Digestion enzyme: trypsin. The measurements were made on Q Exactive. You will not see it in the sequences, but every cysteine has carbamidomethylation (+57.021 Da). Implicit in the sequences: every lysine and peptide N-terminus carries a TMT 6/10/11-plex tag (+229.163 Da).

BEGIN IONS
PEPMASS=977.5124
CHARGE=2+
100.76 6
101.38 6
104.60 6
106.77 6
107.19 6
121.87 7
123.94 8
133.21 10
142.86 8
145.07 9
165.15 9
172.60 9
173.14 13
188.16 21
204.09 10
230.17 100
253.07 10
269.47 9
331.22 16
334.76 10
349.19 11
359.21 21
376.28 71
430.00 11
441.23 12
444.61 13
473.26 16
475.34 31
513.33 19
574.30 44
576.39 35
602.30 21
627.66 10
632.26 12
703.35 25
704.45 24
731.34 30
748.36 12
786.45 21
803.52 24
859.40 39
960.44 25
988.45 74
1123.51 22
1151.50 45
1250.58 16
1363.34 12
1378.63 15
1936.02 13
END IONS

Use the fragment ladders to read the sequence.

Since the precursor at m/z 977.5124 has charge 2+, its neutral mass is 1953.010 Da.

The y series is read from the C-terminus and starts from water plus a proton (19.018):
y1 376.28: +357.26 = K(+229.16)
y2 475.34: +99.06 = V
y3 576.39: +101.05 = T
y4 704.45: +128.06 = Q
y5 803.52: +99.07 = V
Step from the last y ion to MH+: 1150.50 = an open gap

The b ions, taken from the N-terminus, build up from a proton (1.007):
b1 359.21: +358.20 = E with the terminal +229.16
b2 473.26: +114.05 = N
b3 602.30: +129.04 = E
b4 731.34: +129.04 = E
b5 859.40: +128.06 = Q
b6 988.45: +129.05 = E
b7 1151.50: +163.05 = Y
b8 1250.58: +99.08 = V
b9 1378.63: +128.05 = Q
From the last b ion to the whole peptide (MH+, less water): 557.38 = an open gap

The matching peptide is ENEEQEYVQTVK; 1953.010 Da is its calculated mass.

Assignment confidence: 99%
Labelled peaks:
m/z 230.17: whole tag
m/z 988.45: b6
m/z 376.28: y1
m/z 1151.50: b7
m/z 574.30: a3
m/z 859.40: b5
m/z 576.39: y3
m/z 475.34: y2
m/z 731.34: b4
m/z 960.44: a6
m/z 703.35: a4
m/z 803.52: y5
m/z 704.45: y4
m/z 1123.51: a7
m/z 602.30: b3
m/z 359.21: b1
m/z 1250.58: b8
m/z 331.22: a1
m/z 473.26: b2
m/z 1378.63: b9